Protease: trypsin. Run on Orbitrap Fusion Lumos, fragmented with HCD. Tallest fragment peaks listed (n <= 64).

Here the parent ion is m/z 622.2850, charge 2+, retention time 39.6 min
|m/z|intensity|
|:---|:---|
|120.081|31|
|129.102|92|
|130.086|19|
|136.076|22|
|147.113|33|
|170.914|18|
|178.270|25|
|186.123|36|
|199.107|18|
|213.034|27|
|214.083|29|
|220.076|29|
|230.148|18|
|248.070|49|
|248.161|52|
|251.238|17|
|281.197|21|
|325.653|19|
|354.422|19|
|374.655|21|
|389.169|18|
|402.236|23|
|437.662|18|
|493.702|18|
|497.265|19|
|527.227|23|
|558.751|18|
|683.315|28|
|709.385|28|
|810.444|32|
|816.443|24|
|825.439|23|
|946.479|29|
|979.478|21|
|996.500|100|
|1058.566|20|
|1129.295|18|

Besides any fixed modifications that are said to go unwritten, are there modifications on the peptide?
Yes, list carbamidomethylation on C2.

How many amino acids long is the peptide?
Number of residues: 11.

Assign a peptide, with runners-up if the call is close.
SC[Carbamidomethyl]GETFNSITK
Probability correct: 0.99
Other possibilities: none close

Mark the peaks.
120.08 → immonium F
129.10 → y1-H2O
130.09 → y1-NH3
147.11 → y1
220.08 → a2
230.15 → y2-H2O
248.07 → b2
248.16 → y2
709.39 → y6
979.48 → y9-NH3
996.50 → y9

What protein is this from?
FYVE, RhoGEF and PH domain-containing protein 3 (FGD3, Q5JSP0), residues 540 to 550.

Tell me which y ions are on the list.
y1, y2, y6 and y9.